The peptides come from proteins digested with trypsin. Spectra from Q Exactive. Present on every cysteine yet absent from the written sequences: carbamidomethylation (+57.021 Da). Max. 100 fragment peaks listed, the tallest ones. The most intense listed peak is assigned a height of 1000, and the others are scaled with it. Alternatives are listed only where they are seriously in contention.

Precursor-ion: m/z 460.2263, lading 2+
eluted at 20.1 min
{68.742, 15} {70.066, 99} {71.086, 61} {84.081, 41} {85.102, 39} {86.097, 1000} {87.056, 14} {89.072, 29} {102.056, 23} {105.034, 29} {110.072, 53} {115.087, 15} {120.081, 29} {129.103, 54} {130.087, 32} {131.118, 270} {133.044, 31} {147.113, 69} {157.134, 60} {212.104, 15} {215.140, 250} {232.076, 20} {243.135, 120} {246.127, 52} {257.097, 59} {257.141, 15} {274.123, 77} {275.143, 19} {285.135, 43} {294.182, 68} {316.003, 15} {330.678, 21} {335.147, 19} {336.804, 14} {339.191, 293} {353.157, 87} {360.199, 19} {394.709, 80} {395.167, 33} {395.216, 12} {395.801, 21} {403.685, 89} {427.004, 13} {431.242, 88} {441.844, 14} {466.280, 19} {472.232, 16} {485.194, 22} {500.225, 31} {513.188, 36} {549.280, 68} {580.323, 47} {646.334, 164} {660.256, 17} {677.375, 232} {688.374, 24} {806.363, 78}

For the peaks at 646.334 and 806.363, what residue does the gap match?
gap=160.029; residue=cysteine (C) with carbamidomethylation; residue mass=160.031

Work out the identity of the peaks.
84.081 (K-NH3 immonium); 86.097 (L/I immonium); 110.072 (H immonium); 120.081 (F immonium); 129.103 (y1-H2O); 130.087 (y1-NH3); 133.044 (C(cam) immonium); 147.113 (y1); 246.127 (a2); 257.141 (internal HF-CO); 274.123 (b2); 285.135 (internal HF); 294.182 (y2); 335.147 (internal SQH-H2O); 353.157 (internal SQH); 395.167 (y6-NH3++); 403.685 (y6++); 431.242 (y3); 500.225 (internal SQHF); 513.188 (internal CSQH); 646.334 (y5); 806.363 (y6)

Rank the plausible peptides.
LCSQHFK (99%)

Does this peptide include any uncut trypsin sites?
No missed cleavages.